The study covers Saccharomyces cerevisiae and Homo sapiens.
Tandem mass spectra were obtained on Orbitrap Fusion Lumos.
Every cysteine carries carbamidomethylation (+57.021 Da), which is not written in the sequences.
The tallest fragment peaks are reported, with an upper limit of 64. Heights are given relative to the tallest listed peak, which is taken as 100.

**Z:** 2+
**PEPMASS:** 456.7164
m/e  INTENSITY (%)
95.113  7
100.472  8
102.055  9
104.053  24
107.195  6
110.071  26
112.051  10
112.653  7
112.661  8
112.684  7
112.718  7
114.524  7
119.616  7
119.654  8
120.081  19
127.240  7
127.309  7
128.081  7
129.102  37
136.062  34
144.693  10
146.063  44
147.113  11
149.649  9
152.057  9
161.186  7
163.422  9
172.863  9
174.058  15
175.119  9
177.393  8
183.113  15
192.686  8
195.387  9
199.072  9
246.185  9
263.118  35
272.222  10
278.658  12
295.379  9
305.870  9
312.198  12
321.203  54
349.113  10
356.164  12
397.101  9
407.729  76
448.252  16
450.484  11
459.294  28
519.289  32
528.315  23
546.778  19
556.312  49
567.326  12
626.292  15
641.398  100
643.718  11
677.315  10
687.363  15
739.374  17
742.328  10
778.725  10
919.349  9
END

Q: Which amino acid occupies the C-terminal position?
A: The residue is lysine (K).

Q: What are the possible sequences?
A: [+42.0106]-MIS[+79.9663]PSKK [98%]

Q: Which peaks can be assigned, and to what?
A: 147.113: y1 | 459.294: y4 | 626.292: y5 | 739.374: y6 | 174.058: b1 | 129.102: y1-H2O | 528.315: y5-H3PO4 | 641.398: y6-H3PO4 | 321.203: y6-H3PO4++ | 356.164: b3-H3PO4 | 146.063: a1 | 407.729: precursor-H3PO4++ | 104.053: immonium M

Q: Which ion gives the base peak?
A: The peak at m/z 641.398 belongs to y6-H3PO4, i.e. the last 6 residues (ISPSKK), charge 1+ after loss of phosphoric acid.